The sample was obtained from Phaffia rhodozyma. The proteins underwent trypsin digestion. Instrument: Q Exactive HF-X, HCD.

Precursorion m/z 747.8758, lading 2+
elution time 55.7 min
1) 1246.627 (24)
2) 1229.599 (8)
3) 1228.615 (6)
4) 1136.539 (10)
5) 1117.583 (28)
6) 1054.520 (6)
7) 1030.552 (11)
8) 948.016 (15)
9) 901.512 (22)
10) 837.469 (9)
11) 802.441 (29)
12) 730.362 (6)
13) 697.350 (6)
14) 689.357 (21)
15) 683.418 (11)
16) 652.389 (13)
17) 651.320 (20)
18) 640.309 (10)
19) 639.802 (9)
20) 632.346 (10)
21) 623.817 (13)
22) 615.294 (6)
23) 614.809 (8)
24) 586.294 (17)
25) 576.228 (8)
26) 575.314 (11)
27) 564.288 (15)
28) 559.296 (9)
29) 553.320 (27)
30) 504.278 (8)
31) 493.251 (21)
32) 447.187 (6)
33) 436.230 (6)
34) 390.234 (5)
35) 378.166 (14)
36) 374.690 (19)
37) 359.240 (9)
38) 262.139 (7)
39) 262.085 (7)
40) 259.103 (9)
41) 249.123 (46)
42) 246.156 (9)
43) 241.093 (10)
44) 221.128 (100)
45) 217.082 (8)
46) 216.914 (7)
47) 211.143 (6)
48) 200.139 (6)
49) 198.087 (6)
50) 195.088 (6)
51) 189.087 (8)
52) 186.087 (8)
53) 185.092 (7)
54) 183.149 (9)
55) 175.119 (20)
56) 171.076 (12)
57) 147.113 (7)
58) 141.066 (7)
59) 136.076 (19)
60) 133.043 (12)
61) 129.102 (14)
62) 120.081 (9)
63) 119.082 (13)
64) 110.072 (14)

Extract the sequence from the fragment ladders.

Precursor neutral mass is 1493.737 Da (m/z 747.8758, charge state 2+).

The y series is read from the C-terminus and starts from water plus a proton (19.018):
y1 147.113: +128.095 = K
y2 262.139: +115.026 = D
y3 390.234: +128.095 = K
y4 504.278: +114.044 = N
y5 575.314: +71.036 = A
y6 689.357: +114.043 = N
y7 802.441: +113.084 = L/I
y8 901.512: +99.071 = V
y9 1030.552: +129.040 = E
y10 1117.583: +87.031 = S
y11 1246.627: +129.044 = E
The gap from the last y ion to the whole peptide (MH+) is 248.12, which corresponds to a gap that could be F + T

b series, N-terminal residue first, counted from a proton (1.007):
b2 249.123: +248.116 = a gap that could be F + T
b3 378.166: +129.043 = E

These singly charged ions give only part of the sequence: <248.116>ESEVLNANKDK. L is written for L/I.

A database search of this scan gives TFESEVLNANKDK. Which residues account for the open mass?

248.116: TF, 248.116 by calculation
Peptide mass: 1493.736 Da (calculated).

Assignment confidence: 99%
Peak labels:
imm. F	120.081
y1-H2O+	129.102
y1+	147.113
NA internal	186.087
ES-CO internal	189.087
ES internal	217.082
a2+	221.128
b2+	249.123
y2+	262.139
b3+	378.166
y3+	390.234
b4-H2O+	447.187
y4+	504.278
y10++	559.296
y5+	575.314
b5-H2O+	576.228
y11-H2O++	614.809
y11++	623.817
y6+	689.357
y12++	697.350
y7+	802.441
y8+	901.512
y9+	1030.552
y10+	1117.583
y11-H2O+	1228.615
y11-NH3+	1229.599
y11+	1246.627